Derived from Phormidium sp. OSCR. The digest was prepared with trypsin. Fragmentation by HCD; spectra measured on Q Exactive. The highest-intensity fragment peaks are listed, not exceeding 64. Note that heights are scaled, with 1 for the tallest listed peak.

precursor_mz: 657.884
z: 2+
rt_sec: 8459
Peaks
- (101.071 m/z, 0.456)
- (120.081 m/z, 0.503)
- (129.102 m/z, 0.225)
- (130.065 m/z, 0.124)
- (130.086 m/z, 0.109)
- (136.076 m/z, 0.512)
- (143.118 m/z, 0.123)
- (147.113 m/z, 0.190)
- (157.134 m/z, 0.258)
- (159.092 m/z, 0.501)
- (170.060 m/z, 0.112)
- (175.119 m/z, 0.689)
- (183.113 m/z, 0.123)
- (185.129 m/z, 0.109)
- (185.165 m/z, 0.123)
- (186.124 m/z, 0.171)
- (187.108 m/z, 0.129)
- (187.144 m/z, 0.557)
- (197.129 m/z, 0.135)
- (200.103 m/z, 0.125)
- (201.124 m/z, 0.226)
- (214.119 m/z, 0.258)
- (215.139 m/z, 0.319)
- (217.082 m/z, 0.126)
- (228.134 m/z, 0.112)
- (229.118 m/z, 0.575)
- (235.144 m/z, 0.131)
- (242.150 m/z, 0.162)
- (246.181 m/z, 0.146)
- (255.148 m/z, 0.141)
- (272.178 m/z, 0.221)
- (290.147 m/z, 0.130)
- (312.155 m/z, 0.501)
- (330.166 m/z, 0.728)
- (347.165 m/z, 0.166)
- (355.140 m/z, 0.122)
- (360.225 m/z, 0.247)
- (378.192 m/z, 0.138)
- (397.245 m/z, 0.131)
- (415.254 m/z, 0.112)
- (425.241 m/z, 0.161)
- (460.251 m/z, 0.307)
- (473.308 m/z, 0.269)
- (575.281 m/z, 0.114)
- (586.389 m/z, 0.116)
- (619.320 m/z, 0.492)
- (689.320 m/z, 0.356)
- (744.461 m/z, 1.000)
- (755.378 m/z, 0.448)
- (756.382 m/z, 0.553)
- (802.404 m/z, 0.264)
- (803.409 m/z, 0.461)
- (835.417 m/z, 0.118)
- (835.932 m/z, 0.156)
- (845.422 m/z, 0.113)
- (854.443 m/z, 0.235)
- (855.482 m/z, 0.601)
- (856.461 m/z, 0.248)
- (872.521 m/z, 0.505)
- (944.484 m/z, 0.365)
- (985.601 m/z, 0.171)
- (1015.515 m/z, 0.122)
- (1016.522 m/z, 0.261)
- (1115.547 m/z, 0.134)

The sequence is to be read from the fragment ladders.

Charge 2+ and m/z 657.884 put the neutral mass of the precursor at 1313.753 Da.

Beginning at water plus a proton (19.018), read the y ions from the C-terminus:
y1 147.113: +128.095 = K
y2 246.181: +99.068 = V
y3 360.225: +114.044 = N
y4 473.308: +113.083 = L/I
y5 586.389: +113.081 = L/I
y7 744.461: +158.072 = a gap, perhaps A + S, or G + T
y8 872.521: +128.060 = Q
y9 985.601: +113.080 = L/I
Gap from the last y ion to MH+: 329.16 = a stretch that the mass alone does not identify

Series: b; read from: N-terminus; start: a proton (1.007):
b2 229.118: +228.111 = a gap, perhaps D + L/I, or E + V, or M + P
b3 330.166: +101.048 = T

That gives {228.111}TLQ{158.072}LLNVK; these steps do not settle the rest. Mass does not tell L from I, so L stands for either.

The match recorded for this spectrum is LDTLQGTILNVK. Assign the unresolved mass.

LD accounts for the 228.111 gap (calc. 228.111).
GT accounts for the 158.072 gap (calc. 158.069).
Total: 1313.755 Da calculated, 1313.753 Da from the precursor.

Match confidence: 0.99
Peak assignments: {"101.071": "imm Q", "129.102": "y1-H2O", "130.086": "y1-NH3", "147.113": "y1", "201.124": "a2", "229.118": "b2", "246.181": "y2", "312.155": "b3-H2O", "330.166": "b3", "360.225": "y3", "425.241": "b4-H2O", "473.308": "y4", "586.389": "y5", "744.461": "y7", "855.482": "y8-NH3", "872.521": "y8", "985.601": "y9"}
Probably co-isolated: LRGNAQDVVNVINDIGDR (3+), giving y1 175.119, y2 290.147, y3 347.165, y4 460.251, y5 575.281, y6 689.320, b7 755.378, y7 802.404, b8 854.443, y9 1015.515